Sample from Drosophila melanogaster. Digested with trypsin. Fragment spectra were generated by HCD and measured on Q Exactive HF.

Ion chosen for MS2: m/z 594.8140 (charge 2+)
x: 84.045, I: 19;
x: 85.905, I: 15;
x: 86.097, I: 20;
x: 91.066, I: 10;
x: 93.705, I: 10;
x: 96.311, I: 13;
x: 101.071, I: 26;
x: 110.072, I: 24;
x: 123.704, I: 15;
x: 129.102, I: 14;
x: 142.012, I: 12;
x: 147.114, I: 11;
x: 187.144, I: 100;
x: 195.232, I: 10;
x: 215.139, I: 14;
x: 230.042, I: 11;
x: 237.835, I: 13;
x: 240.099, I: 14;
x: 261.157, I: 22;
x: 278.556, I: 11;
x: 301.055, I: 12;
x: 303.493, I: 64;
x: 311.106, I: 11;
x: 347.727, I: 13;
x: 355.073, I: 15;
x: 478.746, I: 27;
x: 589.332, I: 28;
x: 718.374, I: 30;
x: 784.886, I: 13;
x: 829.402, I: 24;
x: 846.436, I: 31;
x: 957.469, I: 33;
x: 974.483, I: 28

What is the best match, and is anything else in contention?
TLQQESQLNK
ID confidence: almost certain, 99%

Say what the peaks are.
  147.114 y1
  261.157 y2
  589.332 y5
  718.374 y6
  846.436 y7
  974.483 y8
  215.139 b2
  129.102 y1-H2O
  829.402 y7-NH3
  957.469 y8-NH3
  478.746 y8-H2O++
  187.144 a2
  84.045 Imm-E-H2O
  86.097 Imm-L/I
  101.071 Imm-Q

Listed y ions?
y1, y2, y5, y6, y7 and y8.

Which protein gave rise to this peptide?
E3 SUMO-protein ligase RanBP2 (Nup358, A0A0B4K7J2), residues 1581 to 1590.

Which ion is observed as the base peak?
What appears at m/z 187.144 is a2, namely the first 2 residues (TL), charge 1+, minus CO.